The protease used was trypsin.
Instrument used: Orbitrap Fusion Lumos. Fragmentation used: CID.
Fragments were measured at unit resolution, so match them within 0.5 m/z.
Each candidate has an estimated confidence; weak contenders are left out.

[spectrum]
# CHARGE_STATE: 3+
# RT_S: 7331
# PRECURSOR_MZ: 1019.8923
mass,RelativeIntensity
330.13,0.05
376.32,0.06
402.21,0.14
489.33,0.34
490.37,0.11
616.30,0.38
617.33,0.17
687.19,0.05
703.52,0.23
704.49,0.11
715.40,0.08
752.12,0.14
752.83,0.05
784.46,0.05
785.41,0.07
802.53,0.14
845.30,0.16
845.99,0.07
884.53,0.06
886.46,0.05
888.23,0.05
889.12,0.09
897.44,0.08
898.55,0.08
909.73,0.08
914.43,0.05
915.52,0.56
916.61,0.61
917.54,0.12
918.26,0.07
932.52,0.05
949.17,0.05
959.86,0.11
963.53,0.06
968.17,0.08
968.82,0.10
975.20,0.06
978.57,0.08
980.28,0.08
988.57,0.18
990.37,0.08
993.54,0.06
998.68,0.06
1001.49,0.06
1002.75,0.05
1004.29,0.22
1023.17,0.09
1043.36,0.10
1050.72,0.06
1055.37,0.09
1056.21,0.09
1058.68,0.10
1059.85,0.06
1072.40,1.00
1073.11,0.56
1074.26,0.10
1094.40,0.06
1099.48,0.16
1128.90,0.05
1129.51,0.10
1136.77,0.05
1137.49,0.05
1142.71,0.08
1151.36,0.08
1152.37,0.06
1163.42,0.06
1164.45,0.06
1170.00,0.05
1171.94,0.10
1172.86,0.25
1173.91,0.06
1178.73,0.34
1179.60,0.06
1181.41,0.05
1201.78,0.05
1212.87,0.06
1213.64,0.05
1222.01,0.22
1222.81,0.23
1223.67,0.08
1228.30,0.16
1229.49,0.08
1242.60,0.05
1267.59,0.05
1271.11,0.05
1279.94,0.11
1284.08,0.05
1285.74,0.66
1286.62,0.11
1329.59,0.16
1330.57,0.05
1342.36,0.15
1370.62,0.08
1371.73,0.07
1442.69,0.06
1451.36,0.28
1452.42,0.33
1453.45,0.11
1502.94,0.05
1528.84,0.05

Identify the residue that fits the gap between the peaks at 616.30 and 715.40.
Observed difference: 99.10. Matching residue: valine (V). Residue mass: 99.07.

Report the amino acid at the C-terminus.
It is lysine (K).

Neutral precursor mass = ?
From (m/z − 1.00728) × 3 we get 3056.655 Da.

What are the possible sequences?
1. [+229.1629]-GDVDVSLPEVEGEMK[+229.1629]VPDVDIK[+229.1629], 99%

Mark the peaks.
m/z 1072.40: y(15)^2 or b(16)^2
m/z 915.52: y(6) or b(7)
m/z 616.30: b(4)
m/z 489.33: y(2)
m/z 703.52: y(4)
m/z 1222.01: y(18)^2
m/z 617.33: b(4) isotope
m/z 845.30: y(11)^2
m/z 752.12: y(9)^2
m/z 802.53: b(6)
m/z 402.21: b(2)
m/z 704.49: y(4) isotope
m/z 490.37: y(2) isotope
m/z 715.40: b(5)
m/z 909.73: y(12)^2
m/z 376.32: y(1)
m/z 784.46: b(6)-H2O
m/z 1502.94: y(9)